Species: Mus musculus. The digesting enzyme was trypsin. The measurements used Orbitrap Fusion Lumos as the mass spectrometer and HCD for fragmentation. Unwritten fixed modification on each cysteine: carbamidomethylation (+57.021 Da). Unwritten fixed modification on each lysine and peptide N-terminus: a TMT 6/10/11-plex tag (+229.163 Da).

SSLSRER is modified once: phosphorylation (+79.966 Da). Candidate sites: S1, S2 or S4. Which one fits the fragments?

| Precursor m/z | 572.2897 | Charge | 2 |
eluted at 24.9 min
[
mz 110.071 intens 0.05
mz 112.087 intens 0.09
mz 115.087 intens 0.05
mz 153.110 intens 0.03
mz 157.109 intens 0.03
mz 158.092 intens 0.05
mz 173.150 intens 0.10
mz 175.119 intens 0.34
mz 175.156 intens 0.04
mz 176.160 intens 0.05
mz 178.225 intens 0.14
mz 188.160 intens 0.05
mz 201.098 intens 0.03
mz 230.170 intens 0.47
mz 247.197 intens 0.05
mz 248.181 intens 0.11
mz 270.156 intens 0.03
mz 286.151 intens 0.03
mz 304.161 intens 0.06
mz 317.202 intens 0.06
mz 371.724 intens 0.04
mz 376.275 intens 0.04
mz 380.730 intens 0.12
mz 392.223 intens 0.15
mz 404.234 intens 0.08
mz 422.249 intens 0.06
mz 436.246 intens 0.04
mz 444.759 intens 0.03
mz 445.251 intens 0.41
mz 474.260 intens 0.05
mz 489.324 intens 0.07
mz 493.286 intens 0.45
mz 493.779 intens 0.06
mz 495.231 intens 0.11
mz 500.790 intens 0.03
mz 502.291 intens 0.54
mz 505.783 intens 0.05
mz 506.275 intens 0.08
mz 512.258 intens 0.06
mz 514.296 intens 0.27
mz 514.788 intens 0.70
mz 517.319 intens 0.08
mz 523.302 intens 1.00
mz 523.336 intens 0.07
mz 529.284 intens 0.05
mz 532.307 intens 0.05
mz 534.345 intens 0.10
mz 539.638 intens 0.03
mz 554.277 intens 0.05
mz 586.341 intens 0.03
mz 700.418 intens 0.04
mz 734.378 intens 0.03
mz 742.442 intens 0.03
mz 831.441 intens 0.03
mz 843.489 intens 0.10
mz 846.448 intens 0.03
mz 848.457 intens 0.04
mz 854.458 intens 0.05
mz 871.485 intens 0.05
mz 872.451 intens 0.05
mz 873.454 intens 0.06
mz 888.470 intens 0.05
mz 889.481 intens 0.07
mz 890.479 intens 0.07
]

The answer is S4, corresponding to SSLS[+79.9663]RER. The modification must be on S4, not on S2, to fit b2 at 404.234 and b3 at 517.319. The evidence from b1 at 317.202, b2 at 404.234 and b3 at 517.319 fits S4 and not S1.

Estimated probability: 99%
Ion assignments: 112.087 [imm R-NH3] | 157.109 [y1-H2O] | 158.092 [y1-NH3] | 175.119 [y1] | 230.170 [tag ion] | 286.151 [y2-H2O] | 304.161 [y2] | 317.202 [b1] | 371.724 [b5-H3PO4++] | 404.234 [b2] | 436.246 [b6-H3PO4++] | 489.324 [a3] | 517.319 [b3] | 523.302 [precursor-H3PO4++] | 529.284 [y4-H3PO4] | 586.341 [b4-H3PO4] | 742.442 [b5-H3PO4] | 871.485 [b6-H3PO4]